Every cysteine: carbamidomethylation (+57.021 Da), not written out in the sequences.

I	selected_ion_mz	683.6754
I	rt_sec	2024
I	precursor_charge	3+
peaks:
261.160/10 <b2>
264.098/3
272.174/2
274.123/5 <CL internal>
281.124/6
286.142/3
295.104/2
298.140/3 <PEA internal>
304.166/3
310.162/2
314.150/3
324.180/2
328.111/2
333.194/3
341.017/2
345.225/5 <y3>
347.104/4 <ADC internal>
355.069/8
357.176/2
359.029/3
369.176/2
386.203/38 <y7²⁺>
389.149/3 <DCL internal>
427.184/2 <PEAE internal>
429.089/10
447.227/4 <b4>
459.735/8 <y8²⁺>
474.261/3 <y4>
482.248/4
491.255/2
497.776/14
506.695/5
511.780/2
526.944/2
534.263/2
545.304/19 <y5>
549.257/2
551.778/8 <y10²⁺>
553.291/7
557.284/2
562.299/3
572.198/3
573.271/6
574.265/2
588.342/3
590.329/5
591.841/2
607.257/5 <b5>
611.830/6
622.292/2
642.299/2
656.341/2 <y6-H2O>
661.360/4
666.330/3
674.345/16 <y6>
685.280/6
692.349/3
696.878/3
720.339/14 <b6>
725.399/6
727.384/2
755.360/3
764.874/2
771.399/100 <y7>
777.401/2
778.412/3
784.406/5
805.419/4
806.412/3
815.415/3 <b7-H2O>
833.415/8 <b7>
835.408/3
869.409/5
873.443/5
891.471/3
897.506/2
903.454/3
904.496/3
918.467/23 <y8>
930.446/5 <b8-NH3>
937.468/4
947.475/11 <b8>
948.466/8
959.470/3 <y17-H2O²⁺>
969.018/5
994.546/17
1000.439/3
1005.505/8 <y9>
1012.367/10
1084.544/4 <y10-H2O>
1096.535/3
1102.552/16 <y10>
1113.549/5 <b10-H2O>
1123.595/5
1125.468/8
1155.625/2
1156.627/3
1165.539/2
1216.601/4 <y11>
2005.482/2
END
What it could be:
1. LFADCLLNPSFPEAEVAR	99%
PTMs: only the fixed ones
Formula: C92H141N23O28S
Calculated mass: 2048.0037 Da
Precursor mass error: +0.3 ppm
Neutral mass: 2048.004 Da

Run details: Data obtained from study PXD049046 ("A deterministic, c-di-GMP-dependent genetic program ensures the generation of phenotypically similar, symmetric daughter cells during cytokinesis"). Derived from Myxococcus xanthus. The study asks how the diguanylate cyclase DmxA is recruited to the cell division site in Myxococcus xanthus and how its cytokinesis-timed c-di-GMP burst yields phenotypically similar daughter cells. Proximity labelling with miniTurbo-tagged baits (DmxA, FtsK) versus an sfGFP-miniTurbo control was used in cephalexin-treated cells to find divisome partners. Sample details: material: cells; treatment: biotin 100 µM and cephalexin 35 µg/ml; time: 4 h; medium: 1% CTT liquid medium; extract: streptavidin enrichment of biotinylated proteins, on-bead tryptic digest. The sample was digested using trypsin. Peptides were fragmented with HCD and the spectra were recorded on Orbitrap Exploris 480.